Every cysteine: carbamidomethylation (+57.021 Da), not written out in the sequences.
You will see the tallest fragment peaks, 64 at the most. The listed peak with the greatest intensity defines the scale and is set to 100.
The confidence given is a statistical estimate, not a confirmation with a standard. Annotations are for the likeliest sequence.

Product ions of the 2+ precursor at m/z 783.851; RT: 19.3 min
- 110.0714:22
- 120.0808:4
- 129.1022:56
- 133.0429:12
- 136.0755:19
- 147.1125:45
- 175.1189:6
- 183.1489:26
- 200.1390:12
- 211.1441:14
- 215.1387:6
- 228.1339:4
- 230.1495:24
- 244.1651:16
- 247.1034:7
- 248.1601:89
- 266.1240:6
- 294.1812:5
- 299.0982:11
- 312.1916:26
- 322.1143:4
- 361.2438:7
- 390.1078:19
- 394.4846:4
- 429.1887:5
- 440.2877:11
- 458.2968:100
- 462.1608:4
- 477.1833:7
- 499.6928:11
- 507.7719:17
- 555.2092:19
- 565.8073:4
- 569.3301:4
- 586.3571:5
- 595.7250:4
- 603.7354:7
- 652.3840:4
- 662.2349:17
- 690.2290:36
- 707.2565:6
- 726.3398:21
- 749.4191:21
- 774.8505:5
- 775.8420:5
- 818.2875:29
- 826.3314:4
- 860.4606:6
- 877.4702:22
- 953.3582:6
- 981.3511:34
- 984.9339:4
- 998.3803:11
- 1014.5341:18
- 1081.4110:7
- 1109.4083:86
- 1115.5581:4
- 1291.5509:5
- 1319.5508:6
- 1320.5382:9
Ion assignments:
  147.1125 y1
  248.1601 y2
  361.2438 y3
  458.2968 y4
  586.3571 y5
  749.4191 y6
  877.4702 y7
  1014.5341 y8
  507.7719 y8^2
  726.3398 y12^2
  390.1078 b4
  690.2290 b6
  818.2875 b7
  981.3511 b8
  1109.4083 b9
  555.2092 b9^2
  603.7354 b10^2
  1319.5508 b11
  129.1022 y1-H2O
  230.1495 y2-H2O
  440.2877 y4-H2O
  569.3301 y5-NH3
  662.2349 a6
  953.3582 a8
  1081.4110 a9
  1291.5509 a11
  774.8505 parent-H2O^2
  183.1489 int PL-CO
  211.1441 int PL
  215.1387 int LT
  266.1240 int HQ
  294.1812 int PLT-H2O
  312.1916 int PLT
  429.1887 int YHQ
  110.0714 imm H
  133.0429 imm C(cam)
  136.0755 imm Y
Interpretation: DGGCYHQYQPLTK
Confidence: firm
Next best: nothing close
Chemical formula: C68H99N19O22S; Theoretical neutral mass: 1565.6933 Da; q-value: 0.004; Precursor neutral mass: 1565.687 Da; Stretches of unproven order: G2-C4

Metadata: The proteins underwent trypsin digestion. Mass spectrometer: Q Exactive HF.